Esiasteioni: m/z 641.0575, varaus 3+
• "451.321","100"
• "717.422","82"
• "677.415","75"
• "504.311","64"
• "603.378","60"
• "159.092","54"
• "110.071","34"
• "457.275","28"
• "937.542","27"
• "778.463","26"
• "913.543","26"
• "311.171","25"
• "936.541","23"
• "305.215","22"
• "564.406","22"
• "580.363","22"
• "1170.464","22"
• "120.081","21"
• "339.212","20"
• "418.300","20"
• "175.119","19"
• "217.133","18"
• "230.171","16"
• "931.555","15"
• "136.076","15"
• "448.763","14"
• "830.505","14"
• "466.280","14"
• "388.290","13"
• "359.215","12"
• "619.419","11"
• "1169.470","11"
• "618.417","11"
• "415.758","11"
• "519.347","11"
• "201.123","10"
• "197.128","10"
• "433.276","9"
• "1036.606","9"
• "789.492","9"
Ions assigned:
451.321 y1 +K[TMTpro]
580.363 y2 +E
677.415 y3 +P
339.212 y3²⁺
778.463 y4 +T
433.276 b2 +[TMTpro]-GA
504.311 b3 +A
603.378 b4 +V
717.422 b5 +N
830.505 b6 +L
931.555 b7 +T
913.543 b7-H2O
201.123 int VT
305.215 cleaved tag
Hits: {"[TMTpro]-GAAVNLTLVTPEK[TMTpro]": "confident"}
Chemical formula: C74[13C]14H151N17[15N]4O25 | Calculated monoisotopic mass: 1920.1541 Da | Explained intensity: 53% | Bonds covered: 10 of 12 | Precursor neutral mass: 1920.151 Da

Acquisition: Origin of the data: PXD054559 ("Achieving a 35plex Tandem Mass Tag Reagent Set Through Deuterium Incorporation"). Organism: Homo sapiens. Sample details: material: cells. The peptides come from proteins digested with trypsin. Fragmentation type: HCD.